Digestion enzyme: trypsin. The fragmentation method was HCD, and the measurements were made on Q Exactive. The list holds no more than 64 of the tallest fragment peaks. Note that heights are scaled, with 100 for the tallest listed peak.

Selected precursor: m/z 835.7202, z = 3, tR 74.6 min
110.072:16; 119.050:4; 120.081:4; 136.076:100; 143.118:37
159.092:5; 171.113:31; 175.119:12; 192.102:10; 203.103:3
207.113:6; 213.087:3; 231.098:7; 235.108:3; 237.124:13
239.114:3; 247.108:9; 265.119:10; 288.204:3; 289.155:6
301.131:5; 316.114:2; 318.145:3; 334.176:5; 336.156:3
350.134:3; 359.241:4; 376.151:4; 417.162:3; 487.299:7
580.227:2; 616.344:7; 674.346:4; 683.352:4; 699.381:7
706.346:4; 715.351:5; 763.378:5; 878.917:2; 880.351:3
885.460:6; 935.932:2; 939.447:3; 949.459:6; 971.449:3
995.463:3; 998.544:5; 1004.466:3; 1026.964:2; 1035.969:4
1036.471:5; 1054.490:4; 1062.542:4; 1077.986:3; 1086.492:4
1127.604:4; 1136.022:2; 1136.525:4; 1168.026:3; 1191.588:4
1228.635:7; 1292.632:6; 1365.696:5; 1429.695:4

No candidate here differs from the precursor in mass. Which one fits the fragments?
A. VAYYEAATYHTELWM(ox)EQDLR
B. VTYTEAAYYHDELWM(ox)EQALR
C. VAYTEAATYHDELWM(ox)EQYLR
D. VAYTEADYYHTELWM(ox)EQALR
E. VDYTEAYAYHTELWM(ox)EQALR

The answer is D. The counts of b and y ions that match are 6 for A, 9 for B, 10 for C, 19 for D and 12 for E.

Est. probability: 99%
Fragment annotation: 175.12 y1, 288.20 y2, 359.24 y3, 487.30 y4, 616.34 y5, 763.38 y6, 949.46 y7, 1062.54 y8, 1191.59 y9, 1292.63 y10, 1429.70 y11, 715.35 y11++, 935.93 y14++, 971.45 y15++, 1035.97 y16++, 1086.49 y17++, 1168.03 y18++, 171.11 b2, 334.18 b3, 699.38 y6-CH4SO, 885.46 y7-CH4SO, 998.54 y8-CH4SO, 1228.64 y10-CH4SO, 1365.70 y11-CH4SO, 683.35 y11-CH4SO++, 706.35 y11-H2O++, 939.45 y15-CH4SO++, 1026.96 y16-H2O++, 1054.49 y17-CH4SO++, 1077.99 y17-NH3++, 1136.02 y18-CH4SO++, 143.12 a2, 203.10 int. TE-CO, 207.11 int. AY-CO, 213.09 int. TE-H2O, 231.10 int. TE, 235.11 int. AY, 237.12 int. YT-CO, 239.11 int. HT, 247.11 int. YT-H2O, 265.12 int. YT, 301.13 int. YH, 316.11 int. EAD, 318.15 int. AYT-H2O, 336.16 int. AYT, 350.13 int. ADY, 417.16 int. TEAD, 110.07 imm(H), 136.08 imm(Y), 159.09 imm(W), 1036.47 y16++ iso1, 1136.53 y18-CH4SO++ iso1